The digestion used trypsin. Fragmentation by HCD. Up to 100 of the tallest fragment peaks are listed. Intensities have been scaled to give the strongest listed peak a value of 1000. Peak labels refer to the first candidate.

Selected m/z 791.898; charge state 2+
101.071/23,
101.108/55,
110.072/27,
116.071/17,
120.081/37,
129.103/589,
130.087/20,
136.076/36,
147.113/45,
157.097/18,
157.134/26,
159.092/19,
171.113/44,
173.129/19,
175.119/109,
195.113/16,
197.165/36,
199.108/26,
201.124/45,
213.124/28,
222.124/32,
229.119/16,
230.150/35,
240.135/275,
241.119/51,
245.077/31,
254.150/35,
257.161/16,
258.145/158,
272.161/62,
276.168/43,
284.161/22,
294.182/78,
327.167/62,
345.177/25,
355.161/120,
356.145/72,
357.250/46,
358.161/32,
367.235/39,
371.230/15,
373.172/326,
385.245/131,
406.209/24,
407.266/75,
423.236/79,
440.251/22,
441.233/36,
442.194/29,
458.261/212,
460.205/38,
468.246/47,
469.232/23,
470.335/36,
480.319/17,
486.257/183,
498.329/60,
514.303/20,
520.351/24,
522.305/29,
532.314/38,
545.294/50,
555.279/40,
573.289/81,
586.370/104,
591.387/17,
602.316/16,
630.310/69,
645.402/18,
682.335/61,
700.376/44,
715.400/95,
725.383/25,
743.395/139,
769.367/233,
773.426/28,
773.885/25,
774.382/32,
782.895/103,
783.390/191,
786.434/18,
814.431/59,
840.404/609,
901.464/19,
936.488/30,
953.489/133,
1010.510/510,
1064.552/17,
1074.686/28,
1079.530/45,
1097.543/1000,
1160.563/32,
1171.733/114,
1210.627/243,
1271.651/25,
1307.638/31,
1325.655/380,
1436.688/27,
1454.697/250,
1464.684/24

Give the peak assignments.
y1 +R 175.12 | y2 +T 276.17 | y3 +F 423.24 | y4 +V 522.31 | y5 +C[Carbamidomethyl] 682.34 | y6 +S 769.37 | y7 +A 840.40 | y8 +I 953.49 | y9 +G 1010.51 | y10 +S 1097.54 | y11 +I 1210.63 | y12 +D 1325.66 | y13 +E 1454.70 | b2 +KE 258.15 | b3 +D 373.17 | b4 +I 486.26 | b5 +S 573.29 | b6 +G 630.31 | b7 +I 743.40 | b8 +A 814.43 | b9 +S 901.46 | b11 +C[Carbamidomethyl]V 1160.56 | b12 +F 1307.64 | y3-NH3 406.21 | y10-H2O 1079.53 | y13-H2O 1436.69 | b2-H2O 240.14 | b2-NH3 241.12 | b3-H2O 355.16 | b3-NH3 356.15 | b4-H2O 468.25 | b4-NH3 469.23 | b5-H2O 555.28 | b7-H2O 725.38 | a1 101.11 | a2 230.15 | a3 345.18 | a4 458.26 | a5 545.29 | a6 602.32 | a7 715.40 | a8 786.43 | precursor-H2O^2 782.90 | precursor-NH3^2 783.39 | int(GI) 171.11 | int(IS-CO) 173.13 | int(IS) 201.12 | int(DI) 229.12 | int(ED) 245.08 | int(IAS-H2O) 254.15 | int(IAS) 272.16 | int(EDI) 358.16 | int(ISGI) 371.23 | F immonium 120.08

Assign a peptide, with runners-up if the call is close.
KEDISGIASC[Carbamidomethyl]VFTR
Confidence in the match: 99%
Alternative assignments: none

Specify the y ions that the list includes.
y1, y2, y3, y4, y5, y6, y7, y8, y9, y10, y11, y12 and y13.